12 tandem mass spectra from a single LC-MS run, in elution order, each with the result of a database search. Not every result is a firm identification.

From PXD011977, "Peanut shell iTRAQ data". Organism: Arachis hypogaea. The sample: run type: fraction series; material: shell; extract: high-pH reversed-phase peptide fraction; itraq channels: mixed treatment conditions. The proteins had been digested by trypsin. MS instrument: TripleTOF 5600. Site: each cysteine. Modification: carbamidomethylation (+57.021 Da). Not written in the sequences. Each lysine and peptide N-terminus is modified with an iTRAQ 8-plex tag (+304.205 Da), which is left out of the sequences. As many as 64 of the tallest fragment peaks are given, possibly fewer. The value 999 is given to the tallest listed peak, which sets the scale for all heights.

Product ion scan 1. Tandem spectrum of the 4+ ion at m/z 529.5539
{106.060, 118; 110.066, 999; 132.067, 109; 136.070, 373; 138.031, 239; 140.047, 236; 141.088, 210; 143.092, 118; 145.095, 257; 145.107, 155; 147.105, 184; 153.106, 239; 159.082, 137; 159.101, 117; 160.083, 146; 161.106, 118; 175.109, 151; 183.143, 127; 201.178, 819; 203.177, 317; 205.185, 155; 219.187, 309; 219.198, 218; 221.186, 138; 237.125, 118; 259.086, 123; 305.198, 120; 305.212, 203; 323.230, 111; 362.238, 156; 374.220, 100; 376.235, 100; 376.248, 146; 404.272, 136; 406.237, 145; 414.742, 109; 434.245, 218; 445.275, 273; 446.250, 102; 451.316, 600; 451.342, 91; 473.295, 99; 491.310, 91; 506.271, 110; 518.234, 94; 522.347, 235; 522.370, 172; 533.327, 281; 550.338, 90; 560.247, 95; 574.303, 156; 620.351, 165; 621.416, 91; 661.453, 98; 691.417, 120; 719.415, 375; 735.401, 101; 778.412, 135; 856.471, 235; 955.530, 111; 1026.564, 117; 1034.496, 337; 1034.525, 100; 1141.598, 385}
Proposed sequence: EVWHVADVPPNDK at M+1 (probable)
Modified residues: only the fixed ones | Molecular formula: C82[13C]14H148N24[15N]2O27 | Share of listed intensity explained: 19% | Protein's organism: Arachis hypogaea
Identified fragments: 305.212: tag ion, 451.316: y1+, 533.327: b2+, 691.417: a3+, 719.415: b3+, 856.471: b4+, 955.530: b5+, 1026.564: b6+, 1141.598: b7+

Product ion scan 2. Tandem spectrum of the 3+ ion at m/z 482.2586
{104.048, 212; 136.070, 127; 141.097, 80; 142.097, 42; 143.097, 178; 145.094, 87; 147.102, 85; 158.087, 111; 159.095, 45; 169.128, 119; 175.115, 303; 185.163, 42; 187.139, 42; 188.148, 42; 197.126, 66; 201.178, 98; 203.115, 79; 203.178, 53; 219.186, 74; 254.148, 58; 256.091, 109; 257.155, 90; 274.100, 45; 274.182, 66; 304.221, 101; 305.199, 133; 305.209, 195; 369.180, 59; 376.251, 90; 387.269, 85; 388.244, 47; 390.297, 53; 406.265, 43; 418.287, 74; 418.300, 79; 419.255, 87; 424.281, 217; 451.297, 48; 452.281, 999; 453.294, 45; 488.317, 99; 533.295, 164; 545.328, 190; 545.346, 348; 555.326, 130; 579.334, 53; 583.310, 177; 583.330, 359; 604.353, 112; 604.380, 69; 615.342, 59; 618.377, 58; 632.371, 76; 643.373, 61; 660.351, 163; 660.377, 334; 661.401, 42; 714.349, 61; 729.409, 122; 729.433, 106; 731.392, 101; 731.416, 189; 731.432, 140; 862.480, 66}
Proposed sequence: FMMAN[Deamidated]GTLVR (secure)
Modified residues: deamidation on N5 | Molecular formula: C56[13C]7H105N16[15N]O17S2 | Share of listed intensity explained: 37%
Identified fragments: 274.182: y2+, 387.269: y3+, 424.281: a1+, 452.281: b1+, 488.317: y4+, 545.346: y5+, 555.326: a2+, 583.330: b2+, 660.377: y6+, 714.349: b3+, 731.416: y7+

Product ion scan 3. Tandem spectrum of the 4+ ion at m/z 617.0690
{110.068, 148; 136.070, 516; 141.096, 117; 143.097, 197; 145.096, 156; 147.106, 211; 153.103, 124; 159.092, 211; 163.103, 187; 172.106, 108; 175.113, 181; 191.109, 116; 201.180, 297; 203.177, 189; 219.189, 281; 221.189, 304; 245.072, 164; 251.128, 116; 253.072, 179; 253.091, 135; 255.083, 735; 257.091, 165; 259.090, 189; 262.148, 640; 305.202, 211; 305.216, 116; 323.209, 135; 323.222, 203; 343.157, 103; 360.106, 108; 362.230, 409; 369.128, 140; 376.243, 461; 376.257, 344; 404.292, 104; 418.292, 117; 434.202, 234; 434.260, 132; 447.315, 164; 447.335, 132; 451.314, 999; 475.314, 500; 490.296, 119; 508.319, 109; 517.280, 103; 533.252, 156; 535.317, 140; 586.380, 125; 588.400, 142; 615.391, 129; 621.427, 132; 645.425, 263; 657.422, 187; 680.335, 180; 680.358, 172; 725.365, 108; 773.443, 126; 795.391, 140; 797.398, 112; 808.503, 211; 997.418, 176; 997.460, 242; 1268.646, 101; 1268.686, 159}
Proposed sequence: GILGYTEDDVVSTDFLGDSR at M+2 (probable)
Modified residues: only the fixed ones | Molecular formula: C100[13C]7H167N26[15N]O39 | Share of listed intensity explained: 22%
Identified fragments: 262.148: y2+, 360.106: int(EDD), 362.230: b1+, 434.202: y4+, 447.315: a2+, 475.314: b2+, 588.400: b3+, 645.425: b4+, 808.503: b5+, 997.460: y9+, 1268.646: b9+

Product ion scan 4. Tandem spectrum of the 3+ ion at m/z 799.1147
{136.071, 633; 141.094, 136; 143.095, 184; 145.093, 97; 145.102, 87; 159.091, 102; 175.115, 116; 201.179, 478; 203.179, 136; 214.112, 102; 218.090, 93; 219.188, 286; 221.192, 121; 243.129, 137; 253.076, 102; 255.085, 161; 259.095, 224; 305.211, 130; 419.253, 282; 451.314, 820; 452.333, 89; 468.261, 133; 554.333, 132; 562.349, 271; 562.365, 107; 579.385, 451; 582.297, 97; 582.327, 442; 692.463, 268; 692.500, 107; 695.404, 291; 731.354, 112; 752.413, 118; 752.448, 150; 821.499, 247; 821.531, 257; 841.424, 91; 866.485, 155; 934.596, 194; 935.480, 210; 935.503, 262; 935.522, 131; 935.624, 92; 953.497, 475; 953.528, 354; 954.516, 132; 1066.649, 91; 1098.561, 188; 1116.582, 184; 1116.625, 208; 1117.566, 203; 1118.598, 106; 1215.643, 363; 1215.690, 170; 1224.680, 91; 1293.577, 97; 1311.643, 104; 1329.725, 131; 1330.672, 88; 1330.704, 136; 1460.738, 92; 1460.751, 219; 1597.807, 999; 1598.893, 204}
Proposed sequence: NYLGNSYVNMLELQK at M+1 (uncertain) or NYLGNSYVN[Deamidated]MLELQK (uncertain)
Deamidation and a 13C precursor both add about 1 Da.
Identified fragments, taking the likeliest candidate: 419.253: b1+, 451.314: y1+, 554.333: a2+, 562.349: y2-NH3+, 579.385: y2+, 582.327: b2+, 692.463: y3+, 695.404: b3+, 752.413: b4+, 821.499: y4+, 934.596: y5+, 935.480: b6-H2O+, 953.497: b6+, 1098.561: b7-H2O+, 1116.582: b7+, 1215.643: b8+, 1311.643: b9-H2O+, 1460.738: b10+

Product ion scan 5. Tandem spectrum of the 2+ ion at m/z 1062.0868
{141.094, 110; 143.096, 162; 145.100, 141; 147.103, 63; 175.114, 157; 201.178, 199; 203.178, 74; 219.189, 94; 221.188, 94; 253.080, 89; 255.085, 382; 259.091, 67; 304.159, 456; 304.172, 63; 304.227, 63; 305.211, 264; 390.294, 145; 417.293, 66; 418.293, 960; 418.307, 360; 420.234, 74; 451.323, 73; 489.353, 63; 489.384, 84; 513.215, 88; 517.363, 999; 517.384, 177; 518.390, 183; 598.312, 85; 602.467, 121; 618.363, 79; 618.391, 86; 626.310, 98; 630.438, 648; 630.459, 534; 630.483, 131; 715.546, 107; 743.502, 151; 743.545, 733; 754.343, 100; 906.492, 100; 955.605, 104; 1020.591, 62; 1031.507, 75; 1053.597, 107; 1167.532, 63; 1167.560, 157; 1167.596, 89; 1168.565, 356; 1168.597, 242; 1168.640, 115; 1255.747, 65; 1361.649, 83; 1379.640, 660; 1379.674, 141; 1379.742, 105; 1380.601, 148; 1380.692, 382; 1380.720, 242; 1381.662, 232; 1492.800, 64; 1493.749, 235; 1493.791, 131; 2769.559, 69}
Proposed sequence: LVIIPDHYIFTSDER at M+1 (secure)
Modified residues: only the fixed ones | Molecular formula: C91[13C]7H152N23[15N]O28 | Share of listed intensity explained: 39% | Protein's organism: Arachis hypogaea
Identified fragments: 304.159: y2+, 305.211: tag ion, 418.293: b1+, 517.363: b2+, 630.459: b3+, 743.545: b4+, 754.343: y6+, 955.605: b6+, 1167.532: y9+, 1255.747: b8+, 1379.640: y11+

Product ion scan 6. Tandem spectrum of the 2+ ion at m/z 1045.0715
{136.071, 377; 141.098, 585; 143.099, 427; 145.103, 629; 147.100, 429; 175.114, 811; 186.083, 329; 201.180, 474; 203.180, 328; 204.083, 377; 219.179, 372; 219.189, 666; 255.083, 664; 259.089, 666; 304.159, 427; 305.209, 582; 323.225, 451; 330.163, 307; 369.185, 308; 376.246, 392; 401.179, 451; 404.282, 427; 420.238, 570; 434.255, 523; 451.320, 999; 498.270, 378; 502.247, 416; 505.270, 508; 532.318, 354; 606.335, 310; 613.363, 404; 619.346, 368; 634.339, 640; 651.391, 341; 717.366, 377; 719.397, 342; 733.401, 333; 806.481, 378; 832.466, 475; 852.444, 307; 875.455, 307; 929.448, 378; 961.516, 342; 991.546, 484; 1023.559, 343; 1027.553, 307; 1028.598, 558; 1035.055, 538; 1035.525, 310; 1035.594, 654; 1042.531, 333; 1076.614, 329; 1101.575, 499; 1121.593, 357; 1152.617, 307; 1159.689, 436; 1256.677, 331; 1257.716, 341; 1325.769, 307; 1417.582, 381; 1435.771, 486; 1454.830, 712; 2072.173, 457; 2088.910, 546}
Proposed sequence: EAEVVTLIPDVENAER at M+1 (secure)
Modified residues: only the fixed ones | Molecular formula: C83[13C]7H150N23[15N]O32 | Share of listed intensity explained: 17%
Identified fragments: 304.159: y2+, 434.255: b1+, 606.335: a3+, 634.339: b3+, 717.366: y6+, 733.401: b4+, 832.466: b5+, 929.448: y8+, 1028.598: b7-H2O+, 1042.531: y9+, 1159.689: b8+

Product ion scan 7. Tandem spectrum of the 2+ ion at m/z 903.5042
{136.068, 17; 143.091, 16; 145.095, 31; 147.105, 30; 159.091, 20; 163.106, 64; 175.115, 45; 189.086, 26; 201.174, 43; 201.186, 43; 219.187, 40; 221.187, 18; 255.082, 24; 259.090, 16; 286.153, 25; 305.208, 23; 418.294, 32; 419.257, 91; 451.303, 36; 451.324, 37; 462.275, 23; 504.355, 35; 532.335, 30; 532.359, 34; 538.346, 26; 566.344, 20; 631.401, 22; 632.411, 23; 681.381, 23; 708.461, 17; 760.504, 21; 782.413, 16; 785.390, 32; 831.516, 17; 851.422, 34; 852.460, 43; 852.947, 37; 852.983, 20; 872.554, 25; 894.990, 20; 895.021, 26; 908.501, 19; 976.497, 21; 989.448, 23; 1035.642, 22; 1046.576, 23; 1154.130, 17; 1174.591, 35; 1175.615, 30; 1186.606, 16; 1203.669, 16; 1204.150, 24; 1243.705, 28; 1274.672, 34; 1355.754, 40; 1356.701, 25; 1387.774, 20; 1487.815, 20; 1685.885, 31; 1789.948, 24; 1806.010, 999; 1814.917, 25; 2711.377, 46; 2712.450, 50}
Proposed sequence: NLVQAWNQMLQR at M+1 (outside chance) or NNEARSARELWR (outside chance)
Another sequence also explains some of the peaks.
Identified fragments, taking the likeliest candidate: 159.091: imm W, 286.153: y2-NH3+, 419.257: b1+, 504.355: a2+, 532.335: b2+, 631.401: b3+, 1174.591: y9+

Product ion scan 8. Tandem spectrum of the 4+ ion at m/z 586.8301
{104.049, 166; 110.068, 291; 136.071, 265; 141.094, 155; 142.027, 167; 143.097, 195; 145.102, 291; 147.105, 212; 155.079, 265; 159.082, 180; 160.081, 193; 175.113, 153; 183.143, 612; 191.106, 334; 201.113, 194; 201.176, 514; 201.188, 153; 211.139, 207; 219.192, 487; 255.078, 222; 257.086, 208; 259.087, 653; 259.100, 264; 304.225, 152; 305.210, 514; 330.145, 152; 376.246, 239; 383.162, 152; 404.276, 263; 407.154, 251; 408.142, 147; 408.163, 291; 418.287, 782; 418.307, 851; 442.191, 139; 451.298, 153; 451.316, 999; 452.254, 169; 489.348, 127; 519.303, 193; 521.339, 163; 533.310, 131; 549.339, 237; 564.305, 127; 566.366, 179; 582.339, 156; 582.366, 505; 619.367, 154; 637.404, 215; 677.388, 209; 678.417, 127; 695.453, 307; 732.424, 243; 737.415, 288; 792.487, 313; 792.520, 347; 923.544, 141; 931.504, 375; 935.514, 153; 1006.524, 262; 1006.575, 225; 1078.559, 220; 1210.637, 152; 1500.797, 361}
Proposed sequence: LMQEEAFGPIMPIMK at M+1 (secure)
Modified residues: only the fixed ones | Molecular formula: C92[13C]14H175N23[15N]2O27S3 | Share of listed intensity explained: 19%
Identified fragments: 451.316: y1+, 521.339: a2+, 549.339: b2+, 582.366: y2+, 677.388: b3+, 678.417: y3-NH3+, 695.453: y3+, 792.487: y4+, 923.544: y5+, 1006.524: b6+, 1210.637: b8+

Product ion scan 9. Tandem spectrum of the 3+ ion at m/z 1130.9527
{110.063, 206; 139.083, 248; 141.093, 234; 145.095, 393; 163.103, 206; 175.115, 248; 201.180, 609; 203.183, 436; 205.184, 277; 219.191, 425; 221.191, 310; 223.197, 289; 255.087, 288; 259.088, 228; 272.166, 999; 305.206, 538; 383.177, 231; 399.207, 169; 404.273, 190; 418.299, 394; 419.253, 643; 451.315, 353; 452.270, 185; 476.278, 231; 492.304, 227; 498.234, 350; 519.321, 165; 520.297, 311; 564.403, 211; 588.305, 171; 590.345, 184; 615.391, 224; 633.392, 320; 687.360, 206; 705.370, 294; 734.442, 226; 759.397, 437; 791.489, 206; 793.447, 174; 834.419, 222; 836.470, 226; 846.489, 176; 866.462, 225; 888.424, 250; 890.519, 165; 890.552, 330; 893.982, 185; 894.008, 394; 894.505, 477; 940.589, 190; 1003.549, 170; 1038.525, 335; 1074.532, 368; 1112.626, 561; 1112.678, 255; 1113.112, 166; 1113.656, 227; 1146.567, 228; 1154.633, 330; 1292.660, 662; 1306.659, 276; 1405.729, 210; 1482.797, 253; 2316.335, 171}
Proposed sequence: NTITGVAYKDDPTIFAWELMNEPR at M+1 (probable)
Modified residues: only the fixed ones | Molecular formula: C139[13C]14H237N37[15N]2O45S | Share of listed intensity explained: 24%
Identified fragments: 175.115: y1+, 272.166: y2+, 419.253: b1+, 492.304: a2+, 498.234: y4-NH3+, 520.297: b2+, 633.392: b3+, 734.442: b4+, 759.397: y6+, 836.470: b10++, 888.424: y7+, 890.519: b6+, 893.982: b11++

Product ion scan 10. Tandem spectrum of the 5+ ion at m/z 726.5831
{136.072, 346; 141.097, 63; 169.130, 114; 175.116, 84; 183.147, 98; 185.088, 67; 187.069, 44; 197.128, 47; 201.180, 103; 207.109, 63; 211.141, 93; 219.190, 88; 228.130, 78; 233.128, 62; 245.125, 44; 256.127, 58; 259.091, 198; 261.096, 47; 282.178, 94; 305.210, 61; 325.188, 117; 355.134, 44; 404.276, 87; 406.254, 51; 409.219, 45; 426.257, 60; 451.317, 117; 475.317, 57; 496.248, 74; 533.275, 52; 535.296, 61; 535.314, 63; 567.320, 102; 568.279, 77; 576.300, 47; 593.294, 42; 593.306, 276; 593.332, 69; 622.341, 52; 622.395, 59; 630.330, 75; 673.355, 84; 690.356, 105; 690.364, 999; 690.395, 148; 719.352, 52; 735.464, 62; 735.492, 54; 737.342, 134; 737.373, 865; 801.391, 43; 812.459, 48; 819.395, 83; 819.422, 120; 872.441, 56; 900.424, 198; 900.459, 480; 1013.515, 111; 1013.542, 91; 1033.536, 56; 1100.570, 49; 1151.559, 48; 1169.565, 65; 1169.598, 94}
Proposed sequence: TESDYLSSVVQPLAPVQGGEFSTLEPPSFSR (probable)
Modified residues: only the fixed ones | Molecular formula: C155[13C]7H250N39[15N]O54 | Share of listed intensity explained: 34%
Identified fragments: 175.116: y1+, 245.125: y2-NH3+, 282.178: int(PLA), 305.210: tag ion, 325.188: int(VQP), 406.254: b1+, 409.219: y3+, 496.248: y4+, 535.296: b2+, 593.306: y5+, 622.341: b3+, 690.356: y6+, 719.352: b4-H2O+, 737.373: b4+, 801.391: y7-H2O+, 819.395: y7+, 900.424: b5+, 1013.515: b6+, 1033.536: y9+, 1169.565: b8-H2O+

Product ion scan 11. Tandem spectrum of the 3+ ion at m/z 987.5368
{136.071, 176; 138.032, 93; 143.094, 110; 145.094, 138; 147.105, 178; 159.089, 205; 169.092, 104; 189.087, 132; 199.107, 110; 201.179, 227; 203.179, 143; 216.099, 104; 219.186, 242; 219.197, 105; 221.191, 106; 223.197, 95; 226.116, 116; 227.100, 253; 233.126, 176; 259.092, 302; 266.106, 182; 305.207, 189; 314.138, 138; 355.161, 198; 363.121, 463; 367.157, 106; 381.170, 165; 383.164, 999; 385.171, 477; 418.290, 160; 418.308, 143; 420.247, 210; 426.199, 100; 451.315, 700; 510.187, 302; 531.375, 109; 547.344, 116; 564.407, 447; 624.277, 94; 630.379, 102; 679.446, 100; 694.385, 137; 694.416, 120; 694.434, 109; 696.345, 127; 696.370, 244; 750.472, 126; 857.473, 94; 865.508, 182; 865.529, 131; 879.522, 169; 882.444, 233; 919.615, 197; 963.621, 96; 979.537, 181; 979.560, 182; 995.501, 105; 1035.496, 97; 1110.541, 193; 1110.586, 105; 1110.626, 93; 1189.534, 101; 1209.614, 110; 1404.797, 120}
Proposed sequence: DFEWIDVFGAAPESATGLLN[Deamidated]AK (uncertain) or DFEWIDVFGAAPESATGLLNAK at M+1 (outside chance)
Deamidation and a 13C precursor both add about 1 Da.
Identified fragments, taking the likeliest candidate: 420.247: b1+, 451.315: y1+, 694.385: y11-H2O++, 696.345: b3+, 750.472: y4+, 882.444: b4+, 995.501: b5+, 1110.541: b6+, 1209.614: b7+

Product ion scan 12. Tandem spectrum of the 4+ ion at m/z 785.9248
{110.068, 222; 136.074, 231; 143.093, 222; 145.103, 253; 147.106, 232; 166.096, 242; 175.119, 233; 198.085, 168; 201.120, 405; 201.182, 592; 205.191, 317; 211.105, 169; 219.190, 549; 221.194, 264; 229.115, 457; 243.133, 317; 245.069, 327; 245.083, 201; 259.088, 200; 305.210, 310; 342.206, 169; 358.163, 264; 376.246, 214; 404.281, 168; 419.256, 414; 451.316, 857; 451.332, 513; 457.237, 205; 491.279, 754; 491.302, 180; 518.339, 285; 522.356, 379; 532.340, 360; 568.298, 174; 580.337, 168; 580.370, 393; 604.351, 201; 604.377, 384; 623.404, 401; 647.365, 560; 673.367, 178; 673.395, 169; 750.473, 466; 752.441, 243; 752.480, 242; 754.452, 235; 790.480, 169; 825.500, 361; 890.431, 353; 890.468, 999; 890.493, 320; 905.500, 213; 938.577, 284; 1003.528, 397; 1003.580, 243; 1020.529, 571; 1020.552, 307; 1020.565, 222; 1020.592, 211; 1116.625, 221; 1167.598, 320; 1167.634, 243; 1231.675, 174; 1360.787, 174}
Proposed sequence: NLN[Deamidated]QDILDEVIEVSSDEAVETAK (probable)
Modified residues: deamidation on N3 | Molecular formula: C120[13C]14H222N32[15N]2O51 | Share of listed intensity explained: 27%
Identified fragments: 305.210: tag ion, 358.163: int(LDE), 419.256: b1+, 451.316: y1+, 522.356: y2+, 532.340: b2+, 623.404: y3+, 647.365: b3+, 752.441: y4+, 890.468: b5+, 1003.528: b6+, 1116.625: b7+